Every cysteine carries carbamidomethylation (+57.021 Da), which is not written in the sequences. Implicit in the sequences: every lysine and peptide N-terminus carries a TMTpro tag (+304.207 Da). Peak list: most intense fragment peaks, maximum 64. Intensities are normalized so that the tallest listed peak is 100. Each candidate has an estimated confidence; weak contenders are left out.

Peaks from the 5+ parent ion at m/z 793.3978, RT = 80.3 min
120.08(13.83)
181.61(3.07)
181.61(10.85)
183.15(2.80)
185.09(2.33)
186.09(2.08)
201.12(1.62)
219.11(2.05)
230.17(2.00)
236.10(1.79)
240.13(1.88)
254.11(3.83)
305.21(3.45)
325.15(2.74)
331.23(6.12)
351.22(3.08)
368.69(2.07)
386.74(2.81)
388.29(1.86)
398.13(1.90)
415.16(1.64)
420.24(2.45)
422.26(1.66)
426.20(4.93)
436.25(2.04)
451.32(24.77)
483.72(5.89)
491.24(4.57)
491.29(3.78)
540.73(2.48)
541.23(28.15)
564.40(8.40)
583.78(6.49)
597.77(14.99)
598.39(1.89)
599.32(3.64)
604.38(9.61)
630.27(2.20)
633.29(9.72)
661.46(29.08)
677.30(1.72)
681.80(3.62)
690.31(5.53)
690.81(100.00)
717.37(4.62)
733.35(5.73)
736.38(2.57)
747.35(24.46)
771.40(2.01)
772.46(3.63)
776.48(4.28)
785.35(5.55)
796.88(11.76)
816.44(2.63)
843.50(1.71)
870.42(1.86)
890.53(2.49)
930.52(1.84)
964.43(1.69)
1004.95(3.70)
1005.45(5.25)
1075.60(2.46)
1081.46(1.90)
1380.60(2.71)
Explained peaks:
120.08 F immonium
185.09 internal PS
186.09 internal GQ
201.12 internal SI
219.11 internal FA
305.21 tag ion
331.23 y3++
368.69 b3++
415.16 internal GQND
426.20 b4++
436.25 b1
451.32 y1
483.72 b5++
541.23 b6++
564.40 y2
597.77 b7++
599.32 b2
633.29 b8++
661.46 y3
681.80 b9-H2O++
690.81 b9++
736.38 b3
747.35 b10++
776.48 y4
796.88 b11++
870.42 b12++
890.53 y5
1075.60 y7
1081.46 b6
1380.60 b9
Suggested sequence: MYHDDDLADLVFPSSATADTSIFAGQNDPLK (0.99)
Modifications: only the fixed ones
Calculated monoisotopic mass: 3961.9541 Da
Bond coverage: 18 of 30
From protein: Microtubule-associated protein 4 (MAP4, P27816)
Position in protein: 143-173
Measured neutral mass: 3961.953 Da

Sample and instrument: The sample was prepared from Homo sapiens. The sample: material: Merkel cell carcinoma cells. The peptides come from proteins digested with trypsin. Fragmentation by HCD; spectra measured on Orbitrap Eclipse.